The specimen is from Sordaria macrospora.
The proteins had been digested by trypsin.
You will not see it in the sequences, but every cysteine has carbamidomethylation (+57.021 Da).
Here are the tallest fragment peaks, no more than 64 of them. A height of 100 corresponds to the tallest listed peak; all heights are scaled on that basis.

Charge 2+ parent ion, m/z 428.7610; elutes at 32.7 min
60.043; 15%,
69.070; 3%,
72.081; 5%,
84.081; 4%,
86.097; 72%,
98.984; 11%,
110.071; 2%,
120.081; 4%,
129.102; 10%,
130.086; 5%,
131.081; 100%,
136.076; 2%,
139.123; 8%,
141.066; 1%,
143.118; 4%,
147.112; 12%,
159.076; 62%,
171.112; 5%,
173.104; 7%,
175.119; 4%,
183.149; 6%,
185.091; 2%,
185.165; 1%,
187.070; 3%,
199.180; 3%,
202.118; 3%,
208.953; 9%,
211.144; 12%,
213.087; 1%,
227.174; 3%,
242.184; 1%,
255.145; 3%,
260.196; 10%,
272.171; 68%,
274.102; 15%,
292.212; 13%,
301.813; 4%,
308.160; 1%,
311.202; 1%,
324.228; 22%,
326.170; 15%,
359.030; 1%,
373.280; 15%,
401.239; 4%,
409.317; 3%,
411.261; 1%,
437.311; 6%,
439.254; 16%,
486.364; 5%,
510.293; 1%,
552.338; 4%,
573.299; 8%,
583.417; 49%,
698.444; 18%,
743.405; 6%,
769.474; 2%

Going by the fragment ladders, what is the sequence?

The precursor sits at m/z 428.7610 with charge 2+, so the neutral mass is 855.507 Da.

y series from the C-terminal end, starting value H2O + H+ (19.018):
y1 147.112: +128.094 = K
y2 260.196: +113.084 = L/I
y3 373.280: +113.084 = L/I
y4 486.364: +113.084 = L/I
y5 583.417: +97.053 = P
y6 698.444: +115.027 = D
y7 769.474: +71.030 = A
Final y -> MH+: 87.04 = S

Reading from the N-terminal end, the b series starts at a proton (1.007):
b2 159.076: +158.069 = a gap that fits A + S, or G + T (order open)
b3 274.102: +115.026 = D

The match is the peptide SADPILIK. Its calculated mass is 855.507 Da. The mass differences alone cannot distinguish L from I.

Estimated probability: 99%
Matched peaks:
147.11 → y1
260.20 → y2
373.28 → y3
486.36 → y4
583.42 → y5
292.21 → y5^2
698.44 → y6
769.47 → y7
159.08 → b2
274.10 → b3
129.10 → y1-H2O
130.09 → y1-NH3
242.18 → y2-H2O
141.07 → b2-H2O
131.08 → a2
183.15 → PI-CO internal
185.09 → DP-CO internal
187.07 → AD internal
199.18 → IL-CO internal
211.14 → PI internal
213.09 → DP internal
227.17 → IL internal
324.23 → PIL internal
326.17 → DPI internal
437.31 → PILI internal
439.25 → DPIL internal
60.04 → imm(S)
84.08 → imm(K-NH3)
86.10 → imm(L/I)